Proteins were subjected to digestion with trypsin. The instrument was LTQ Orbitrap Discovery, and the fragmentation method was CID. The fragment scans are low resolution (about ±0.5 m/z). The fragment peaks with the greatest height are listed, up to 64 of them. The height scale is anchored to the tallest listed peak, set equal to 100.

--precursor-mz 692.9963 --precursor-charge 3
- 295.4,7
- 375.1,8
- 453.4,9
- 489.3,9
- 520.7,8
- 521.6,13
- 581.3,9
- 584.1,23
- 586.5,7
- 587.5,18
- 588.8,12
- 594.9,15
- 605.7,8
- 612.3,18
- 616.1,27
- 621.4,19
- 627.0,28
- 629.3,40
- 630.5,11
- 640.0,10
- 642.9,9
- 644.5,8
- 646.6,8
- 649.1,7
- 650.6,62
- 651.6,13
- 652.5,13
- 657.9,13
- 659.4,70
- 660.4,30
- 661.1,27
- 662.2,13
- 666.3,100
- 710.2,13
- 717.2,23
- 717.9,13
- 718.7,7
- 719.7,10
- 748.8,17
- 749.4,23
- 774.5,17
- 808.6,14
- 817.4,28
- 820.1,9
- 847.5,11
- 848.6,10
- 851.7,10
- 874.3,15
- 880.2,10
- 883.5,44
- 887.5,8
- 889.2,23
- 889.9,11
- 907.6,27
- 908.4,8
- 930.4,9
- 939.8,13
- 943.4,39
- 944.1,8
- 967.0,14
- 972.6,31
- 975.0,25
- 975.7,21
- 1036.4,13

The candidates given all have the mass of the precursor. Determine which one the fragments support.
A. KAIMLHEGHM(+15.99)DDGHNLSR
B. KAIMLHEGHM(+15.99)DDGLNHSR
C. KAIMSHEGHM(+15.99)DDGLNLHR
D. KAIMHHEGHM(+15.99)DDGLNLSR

D

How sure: secure, 99%
Labelled peaks: 295.4 b_3-H2O; 375.1 y_3; 489.3 y_4; 521.6 b_9(2+); 581.3 b_5; 587.5 y_10(2+); 594.9 b_10(2+); 616.1 y_11(2+); 650.6 y_17(3+); 652.5 b_11(2+); 659.4 y_6; 660.4 y_6 M+1; 710.2 b_12(2+); 718.7 b_6; 748.8 y_13(2+); 774.5 y_7; 817.4 y_14(2+); 847.5 b_7; 887.5 b_8-NH3; 908.4 b_16(2+); 939.8 y_16(2+); 975.0 y_17(2+); 1036.4 y_9